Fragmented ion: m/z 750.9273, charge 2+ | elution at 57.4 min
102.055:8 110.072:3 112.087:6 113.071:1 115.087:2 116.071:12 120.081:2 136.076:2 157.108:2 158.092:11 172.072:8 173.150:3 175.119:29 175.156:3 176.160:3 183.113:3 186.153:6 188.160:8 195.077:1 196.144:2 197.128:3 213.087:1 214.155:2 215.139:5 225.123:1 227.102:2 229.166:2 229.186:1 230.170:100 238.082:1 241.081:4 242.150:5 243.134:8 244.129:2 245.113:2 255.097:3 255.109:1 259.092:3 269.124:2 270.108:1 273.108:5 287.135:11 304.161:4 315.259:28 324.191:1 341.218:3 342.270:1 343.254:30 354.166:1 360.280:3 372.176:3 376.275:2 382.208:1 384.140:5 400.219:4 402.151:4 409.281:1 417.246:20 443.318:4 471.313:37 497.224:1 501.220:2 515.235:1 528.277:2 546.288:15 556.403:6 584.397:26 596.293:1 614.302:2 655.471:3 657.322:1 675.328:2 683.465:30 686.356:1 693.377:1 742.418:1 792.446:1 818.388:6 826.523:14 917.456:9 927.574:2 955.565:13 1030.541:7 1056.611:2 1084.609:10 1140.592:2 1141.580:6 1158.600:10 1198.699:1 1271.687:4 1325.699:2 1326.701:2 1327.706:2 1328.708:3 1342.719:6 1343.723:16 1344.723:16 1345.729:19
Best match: not identified
Neutral mass: 1499.840 Da

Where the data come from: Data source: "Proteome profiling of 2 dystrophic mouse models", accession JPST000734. The sample was obtained from Mus musculus. Recorded for this sample: strain: C57BL/6 background; material: tibialis anterior muscle; health: mixed: healthy and Duchenne muscular dystrophy models; multiplexed genotypes: wild type, mdx, mdx52 (3 mice each); fraction: IEF fraction 52. The protease here was trypsin. Data were collected with HCD fragmentation on Q Exactive.